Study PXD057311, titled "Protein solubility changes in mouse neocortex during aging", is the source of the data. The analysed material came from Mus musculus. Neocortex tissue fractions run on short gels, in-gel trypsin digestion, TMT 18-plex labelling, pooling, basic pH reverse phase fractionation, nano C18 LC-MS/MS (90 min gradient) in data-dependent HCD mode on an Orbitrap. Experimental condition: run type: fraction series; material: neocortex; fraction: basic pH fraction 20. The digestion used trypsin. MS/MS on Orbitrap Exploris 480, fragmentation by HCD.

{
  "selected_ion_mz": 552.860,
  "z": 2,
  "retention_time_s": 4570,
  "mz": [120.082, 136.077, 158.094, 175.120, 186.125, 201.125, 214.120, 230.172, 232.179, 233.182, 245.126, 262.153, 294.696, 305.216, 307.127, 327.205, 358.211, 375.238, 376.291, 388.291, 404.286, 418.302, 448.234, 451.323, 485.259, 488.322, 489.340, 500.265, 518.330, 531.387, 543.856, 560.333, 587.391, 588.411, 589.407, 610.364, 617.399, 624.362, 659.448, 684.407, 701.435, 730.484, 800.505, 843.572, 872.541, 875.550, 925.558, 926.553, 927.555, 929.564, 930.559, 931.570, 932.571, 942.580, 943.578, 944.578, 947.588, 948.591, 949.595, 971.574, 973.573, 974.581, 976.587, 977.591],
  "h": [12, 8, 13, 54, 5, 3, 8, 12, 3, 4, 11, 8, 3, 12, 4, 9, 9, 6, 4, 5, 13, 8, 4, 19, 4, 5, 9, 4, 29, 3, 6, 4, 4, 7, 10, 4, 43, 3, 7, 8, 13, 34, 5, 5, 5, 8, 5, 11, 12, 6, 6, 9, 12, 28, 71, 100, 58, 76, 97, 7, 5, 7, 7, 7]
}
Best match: (+304.21)-VNVLLSR
Posterior probability: 0.99
Mods: a TMTpro tag on the N-terminus
Theoretical neutral mass: 1103.6987 Da
Precursor neutral mass: 1103.705 Da
Order not fixed by the main ion series: none
Labelled peaks:
175.120 y1
262.153 y2
375.238 y3
488.322 y4
587.391 y5
701.435 y6
404.286 b1
518.330 b2
617.399 b3
730.484 b4
843.572 b5
158.094 y1-NH3
245.126 y2-NH3
358.211 y3-NH3
684.407 y6-NH3
376.291 a1
589.407 a3
543.856 precursor-H2O++
327.205 int. NVL
305.216 tag ion